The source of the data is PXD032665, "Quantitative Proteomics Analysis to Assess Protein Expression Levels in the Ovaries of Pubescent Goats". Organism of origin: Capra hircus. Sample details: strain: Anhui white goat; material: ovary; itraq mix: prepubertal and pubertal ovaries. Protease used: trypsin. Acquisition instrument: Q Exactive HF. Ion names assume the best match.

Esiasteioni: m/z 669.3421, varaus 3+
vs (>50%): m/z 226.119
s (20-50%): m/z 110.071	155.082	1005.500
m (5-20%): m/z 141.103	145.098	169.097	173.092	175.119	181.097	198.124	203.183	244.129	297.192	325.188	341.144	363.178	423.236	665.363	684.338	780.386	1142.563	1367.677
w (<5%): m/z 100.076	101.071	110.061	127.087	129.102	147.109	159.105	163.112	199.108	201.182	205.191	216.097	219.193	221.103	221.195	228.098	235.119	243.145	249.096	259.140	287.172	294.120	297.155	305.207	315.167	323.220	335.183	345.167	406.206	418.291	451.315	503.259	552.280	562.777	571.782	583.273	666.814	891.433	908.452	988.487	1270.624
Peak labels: y1 (175.119), y3 (423.236), y4 (552.280), y5 (665.363), y6 (780.386), y7 (908.452), y8 (1005.500), y8²⁺ (503.259), y9 (1142.563), y9²⁺ (571.782), y10 (1270.624), y11 (1367.677), y11²⁺ (684.338), b2 (173.092), b3 (244.129), b4 (315.167), y2-NH3 (259.140), y3-NH3 (406.206), y7-NH3 (891.433), y8-NH3 (988.487), y9-H2O²⁺ (562.777), b2-H2O (155.082), b3-H2O (226.119), b4-H2O (297.155), a2 (145.098), a4 (287.172), AP-CO internal (141.103), AP internal (169.097), HP internal (235.119), VPQ internal (325.188), PQD internal (341.144), PQH internal (363.178), PQDLE internal (583.273), imm. Q (101.071), imm. H (110.071)
Rank 1: ATAAPAGVPQHPQDLEFTR, confident
Mass error: +1.4 ppm | Share of listed intensity explained: 80% | Observed mass: 2005.004 Da | Order not fixed by the main ion series: A1-T2, P5-V8, F17-T18